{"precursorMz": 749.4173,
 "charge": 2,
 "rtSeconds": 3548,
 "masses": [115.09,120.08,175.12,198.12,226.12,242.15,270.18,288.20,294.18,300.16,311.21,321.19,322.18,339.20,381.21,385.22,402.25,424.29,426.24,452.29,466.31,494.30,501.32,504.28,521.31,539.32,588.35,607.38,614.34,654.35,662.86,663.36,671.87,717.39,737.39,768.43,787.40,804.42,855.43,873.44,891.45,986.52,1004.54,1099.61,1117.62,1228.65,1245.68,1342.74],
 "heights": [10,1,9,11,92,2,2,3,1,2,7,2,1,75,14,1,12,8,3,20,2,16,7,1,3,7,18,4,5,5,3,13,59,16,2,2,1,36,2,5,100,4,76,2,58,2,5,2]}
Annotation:
y1+ +R	175.12
y2+ +L	288.20
y3+ +N	402.25
y4+ +V	501.32
y5+ +S	588.35
y6+ +E	717.39
y7+ +S	804.42
y8+ +S	891.45
y9+ +L	1004.54
y10+ +L	1117.62
y11+ +Q	1245.68
y12+ +P	1342.74
y12++	671.87
b3+ +[Acetyl]-LPQ	381.21
b4+ +L	494.30
b5+ +L	607.38
y3-NH3+	385.22
y8-H2O+	873.44
y9-H2O+	986.52
y10-H2O+	1099.61
y11-NH3+	1228.65
y11-H2O++	614.34
y12-H2O++	662.86
y12-NH3++	663.36
internal PQ-CO	198.12
internal PQ	226.12
internal QL	242.15
internal PQL	339.20
internal PQLL	452.29
internal PQLLS	539.32
Candidates, best first:
- [Acetyl]-LPQLLSSESVNLR - 0.99
Chemical formula: C65H112N18O22; Explained intensity: 92%; Residues the ladder does not order: none

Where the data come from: Sample species: Homo sapiens. Enzyme used for proteolysis: trypsin. Ion dissociation was performed by HCD.